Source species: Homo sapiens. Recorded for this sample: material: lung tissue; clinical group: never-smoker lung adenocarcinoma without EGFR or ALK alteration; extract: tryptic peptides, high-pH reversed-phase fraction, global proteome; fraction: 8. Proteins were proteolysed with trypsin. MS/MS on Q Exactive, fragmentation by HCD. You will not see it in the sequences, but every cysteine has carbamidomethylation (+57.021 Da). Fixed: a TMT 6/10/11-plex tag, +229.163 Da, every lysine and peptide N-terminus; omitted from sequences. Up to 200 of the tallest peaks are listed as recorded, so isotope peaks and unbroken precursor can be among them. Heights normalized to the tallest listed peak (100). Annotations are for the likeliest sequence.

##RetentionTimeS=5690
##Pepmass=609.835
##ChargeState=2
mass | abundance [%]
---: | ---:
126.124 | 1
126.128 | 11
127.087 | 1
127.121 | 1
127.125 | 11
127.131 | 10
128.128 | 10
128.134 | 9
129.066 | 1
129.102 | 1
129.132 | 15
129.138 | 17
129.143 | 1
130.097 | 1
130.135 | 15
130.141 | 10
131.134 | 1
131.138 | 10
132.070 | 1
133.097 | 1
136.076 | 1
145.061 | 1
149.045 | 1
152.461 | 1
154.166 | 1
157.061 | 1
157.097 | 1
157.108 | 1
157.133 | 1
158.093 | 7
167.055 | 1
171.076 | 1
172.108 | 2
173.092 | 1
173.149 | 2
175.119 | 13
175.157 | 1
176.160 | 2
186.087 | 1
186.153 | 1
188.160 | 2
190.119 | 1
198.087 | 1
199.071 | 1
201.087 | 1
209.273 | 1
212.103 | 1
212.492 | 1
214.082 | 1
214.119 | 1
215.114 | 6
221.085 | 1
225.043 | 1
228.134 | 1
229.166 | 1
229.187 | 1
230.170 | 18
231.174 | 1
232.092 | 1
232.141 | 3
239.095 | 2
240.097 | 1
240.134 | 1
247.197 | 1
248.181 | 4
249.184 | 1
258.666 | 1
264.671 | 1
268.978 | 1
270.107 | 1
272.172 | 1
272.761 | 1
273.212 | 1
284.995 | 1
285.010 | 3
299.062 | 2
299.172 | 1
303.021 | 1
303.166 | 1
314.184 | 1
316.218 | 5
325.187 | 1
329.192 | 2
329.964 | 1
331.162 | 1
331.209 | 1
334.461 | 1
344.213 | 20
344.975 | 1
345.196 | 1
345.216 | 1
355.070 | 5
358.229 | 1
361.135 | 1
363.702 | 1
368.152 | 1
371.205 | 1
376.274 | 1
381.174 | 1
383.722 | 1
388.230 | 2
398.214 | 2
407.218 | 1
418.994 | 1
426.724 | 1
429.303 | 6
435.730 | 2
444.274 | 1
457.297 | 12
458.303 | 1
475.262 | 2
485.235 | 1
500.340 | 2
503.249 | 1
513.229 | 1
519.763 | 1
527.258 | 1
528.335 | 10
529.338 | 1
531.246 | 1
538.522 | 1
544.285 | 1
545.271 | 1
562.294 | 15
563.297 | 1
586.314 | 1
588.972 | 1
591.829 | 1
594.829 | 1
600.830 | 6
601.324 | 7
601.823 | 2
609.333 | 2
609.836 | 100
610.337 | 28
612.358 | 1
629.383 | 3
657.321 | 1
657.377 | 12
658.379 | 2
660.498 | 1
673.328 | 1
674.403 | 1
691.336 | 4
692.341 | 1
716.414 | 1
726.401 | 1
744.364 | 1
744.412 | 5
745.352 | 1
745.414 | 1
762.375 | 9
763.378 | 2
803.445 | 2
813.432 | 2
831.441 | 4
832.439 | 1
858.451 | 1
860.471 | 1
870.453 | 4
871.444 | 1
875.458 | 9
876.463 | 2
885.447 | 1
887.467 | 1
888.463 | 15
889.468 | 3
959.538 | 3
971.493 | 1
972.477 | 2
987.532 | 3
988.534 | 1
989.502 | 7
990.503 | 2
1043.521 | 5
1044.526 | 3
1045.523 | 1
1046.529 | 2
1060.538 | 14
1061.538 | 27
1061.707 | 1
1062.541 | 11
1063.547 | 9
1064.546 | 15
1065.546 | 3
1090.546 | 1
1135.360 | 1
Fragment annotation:
175.119: y1 +R
232.141: y2 +G
331.209: y3 +V
388.230: y4 +G
475.262: y5 +S
562.294: y6 +S
691.336: y7 +E
762.375: y8 +A
875.458: y9 +L
344.213: b1 +N
457.297: b2 +L
528.335: b3 +A
657.377: b4 +E
744.412: b5 +S
831.441: b6 +S
888.463: b7 +G
987.532: b8 +V
157.108: y1-H2O
158.093: y1-NH3
215.114: y2-NH3
314.184: y3-NH3
371.205: y4-NH3
544.285: y6-H2O
545.271: y6-NH3
673.328: y7-H2O
744.364: y8-H2O
745.352: y8-NH3
726.401: b5-H2O
813.432: b6-H2O
870.453: b7-H2O
871.444: b7-NH3
316.218: a1
429.303: a2
500.340: a3
629.383: a4
716.414: a5
803.445: a6
860.471: a7
959.538: a8
600.830: precursor-H2O++
601.324: precursor-NH3++
609.836: precursor++
129.102: int(GV-CO)
145.061: int(SG)
157.097: int(GV)
173.092: int(AE-CO)
201.087: int(AE)
214.082: int(SSG-H2O)
214.119: int(GVG)
232.092: int(SSG)
331.162: int(SSGV)
361.135: int(ESSG)
230.170: cleaved tag
126.124: tag reporter
126.128: tag reporter
127.121: tag reporter
127.125: tag reporter
127.131: tag reporter
128.128: tag reporter
128.134: tag reporter
129.132: tag reporter
129.138: tag reporter
129.143: tag reporter
130.135: tag reporter
130.141: tag reporter
131.134: tag reporter
131.138: tag reporter
231.174: cleaved tag M+1
345.216: b1 M+1
458.303: b2 M+1
529.338: b3 M+1
563.297: y6 M+1
601.823: precursor-NH3++ M+1
610.337: precursor++ M+1
658.379: b4 M+1
692.341: y7 M+1
745.414: b5 M+1
763.378: y8 M+1
832.439: b6 M+1
876.463: y9 M+1
889.468: b7 M+1
988.534: b8 M+1
Peptide call: NLAESSGVGR (very high)
Modifications: only the fixed ones
Calculated monoisotopic mass: 1217.6567 Da
Protein match: MICAL-like protein 2 (MICALL2, Q8IY33)
Neutral mass: 1217.655 Da
Residues the ladder does not order: none